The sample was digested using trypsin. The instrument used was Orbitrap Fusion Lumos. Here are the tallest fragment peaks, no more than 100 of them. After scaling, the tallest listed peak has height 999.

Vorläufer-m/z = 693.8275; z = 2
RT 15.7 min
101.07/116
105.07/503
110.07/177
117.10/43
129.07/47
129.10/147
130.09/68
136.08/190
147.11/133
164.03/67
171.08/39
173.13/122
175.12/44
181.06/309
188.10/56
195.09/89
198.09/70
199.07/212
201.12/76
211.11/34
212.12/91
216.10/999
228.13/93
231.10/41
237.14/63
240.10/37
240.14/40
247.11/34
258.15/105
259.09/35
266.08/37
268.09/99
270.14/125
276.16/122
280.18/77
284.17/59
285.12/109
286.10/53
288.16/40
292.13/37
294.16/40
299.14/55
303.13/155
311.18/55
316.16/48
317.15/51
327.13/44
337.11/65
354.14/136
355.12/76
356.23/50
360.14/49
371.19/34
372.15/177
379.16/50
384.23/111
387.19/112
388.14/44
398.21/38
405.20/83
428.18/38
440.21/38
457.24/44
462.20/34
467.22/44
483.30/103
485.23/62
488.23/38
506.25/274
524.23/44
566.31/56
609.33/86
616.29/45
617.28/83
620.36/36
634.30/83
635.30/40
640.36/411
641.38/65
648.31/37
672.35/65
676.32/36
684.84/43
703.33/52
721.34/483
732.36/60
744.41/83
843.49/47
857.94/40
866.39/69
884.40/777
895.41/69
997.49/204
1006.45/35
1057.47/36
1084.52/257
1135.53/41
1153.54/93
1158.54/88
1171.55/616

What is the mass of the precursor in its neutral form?
The expression (m/z − 1.00728) × 2 evaluates to 1385.640 Da.

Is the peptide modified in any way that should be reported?
No.

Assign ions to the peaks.
216.10,b2
884.40,y7
1171.55,y10
721.34,y6
506.25,y4
1084.52,y9
199.07,b2-NH3
997.49,y8
136.08,imm. Y
372.15,b4-H2O
303.13,b3
129.10,y1-H2O
147.11,y1
270.14,internal-SSI-H2O
173.13,internal-SI-CO
276.16,y2
101.07,imm. Q
387.19,y3-H2O
285.12,b3-H2O
258.15,y2-H2O
1153.54,y10-H2O
617.28,y5-NH3
634.30,y5
405.20,y3
201.12,internal-SI
198.09,b2-H2O
866.39,y7-H2O
130.09,y1-NH3
485.23,b5-H2O
188.10,a2
299.14,internal-SQT-H2O
286.10,b3-NH3
703.33,y6-H2O
317.15,internal-SQT
379.16,internal-YSQ
360.14,internal-TEE
616.29,y5-H2O
231.10,internal-TE
288.16,internal-SSI
488.23,y4-H2O
259.09,internal-EE

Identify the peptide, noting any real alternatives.
SQSSIYSQTEEK
Est. probability: 0.90
Alternatives: none

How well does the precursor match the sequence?
The deviation from the calculated m/z of 693.8228 is +6.8 ppm.

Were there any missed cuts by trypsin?
No missed cleavages.

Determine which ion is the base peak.
Ion b2 is the peak at m/z 216.10: the first 2 residues (SQ), charge 1+.